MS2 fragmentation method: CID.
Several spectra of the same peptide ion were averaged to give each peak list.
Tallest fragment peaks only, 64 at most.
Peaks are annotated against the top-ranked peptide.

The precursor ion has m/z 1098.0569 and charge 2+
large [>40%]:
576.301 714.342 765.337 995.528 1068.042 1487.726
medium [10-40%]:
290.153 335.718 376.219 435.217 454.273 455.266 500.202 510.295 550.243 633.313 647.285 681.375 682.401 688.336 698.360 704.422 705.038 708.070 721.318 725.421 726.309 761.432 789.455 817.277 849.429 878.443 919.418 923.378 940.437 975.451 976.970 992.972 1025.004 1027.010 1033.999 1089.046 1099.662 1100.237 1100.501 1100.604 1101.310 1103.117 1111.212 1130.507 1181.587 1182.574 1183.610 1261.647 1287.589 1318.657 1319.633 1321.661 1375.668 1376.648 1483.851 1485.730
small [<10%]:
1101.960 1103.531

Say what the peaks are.
b3 = 376.219 | y4 = 454.273 | b5 = 576.301 | y13^2+ = 688.336 | y6 = 704.422 | y7 = 761.432 | b18^2+ = 975.451 | y9 = 995.528 | b19^2+ = 1025.004 | parent-H2O^2+ = 1089.046 | y11 = 1181.587 | b11-H2O = 1182.574 | b12 = 1287.589 | y12 = 1318.657 | y13 = 1375.668

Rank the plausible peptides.
LVYAEMLGHDASFGHIHAVK - 0.99

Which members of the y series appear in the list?
y4, y6, y7, y9, y11, y12 and y13.